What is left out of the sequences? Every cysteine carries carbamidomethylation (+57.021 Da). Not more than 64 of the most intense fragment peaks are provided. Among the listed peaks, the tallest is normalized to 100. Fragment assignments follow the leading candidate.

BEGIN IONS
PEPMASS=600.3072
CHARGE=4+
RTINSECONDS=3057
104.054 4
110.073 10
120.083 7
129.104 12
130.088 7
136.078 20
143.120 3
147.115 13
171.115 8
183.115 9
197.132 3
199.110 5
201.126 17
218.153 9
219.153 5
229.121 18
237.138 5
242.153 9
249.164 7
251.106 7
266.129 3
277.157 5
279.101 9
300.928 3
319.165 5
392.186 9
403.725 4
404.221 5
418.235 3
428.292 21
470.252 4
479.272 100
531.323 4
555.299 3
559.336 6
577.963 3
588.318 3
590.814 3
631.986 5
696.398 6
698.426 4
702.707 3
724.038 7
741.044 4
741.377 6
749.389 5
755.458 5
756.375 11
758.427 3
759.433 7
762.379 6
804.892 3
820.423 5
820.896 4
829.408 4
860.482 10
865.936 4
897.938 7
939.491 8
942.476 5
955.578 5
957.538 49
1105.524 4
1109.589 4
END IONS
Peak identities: 147.115 (y1), 218.153 (y2), 428.292 (y4), 559.336 (y5), 696.398 (y6), 939.491 (y8), 1109.589 (y10), 555.299 (y10++), 590.814 (y11++), 829.408 (y15++), 897.938 (y16++), 631.986 (y17+++), 724.038 (y19+++), 762.379 (y20+++), 229.121 (b2), 392.186 (b3), 129.104 (y1-H2O), 130.088 (y1-NH3), 404.221 (y7-NH3++), 756.375 (y14-H2O++), 820.896 (y15-NH3++), 865.936 (y16-CH4SO++), 201.126 (a2), 104.054 (immonium M), 110.073 (immonium H), 136.078 (immonium Y)
Rank 1: IDYIVHQM[+15.9949]AMAGLDQHMPLAK (possible) or IDYIVHQMAM[+15.9949]AGLDQHMPLAK (possible)
Taxon: Carnobacterium maltaromaticum
Another precursor seems to contribute: AGIPTDILVGDK/2 at m/z 599.85, with 242.153 (b3), 319.165 (y3), 418.235 (y4), 531.323 (y5), 759.433 (y7), 860.482 (y8), 957.538 (y9)

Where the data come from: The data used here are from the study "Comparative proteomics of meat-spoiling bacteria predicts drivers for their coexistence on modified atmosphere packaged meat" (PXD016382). Protein cleavage by trypsin. The measurements used Q Exactive HF-X as the mass spectrometer and HCD for fragmentation.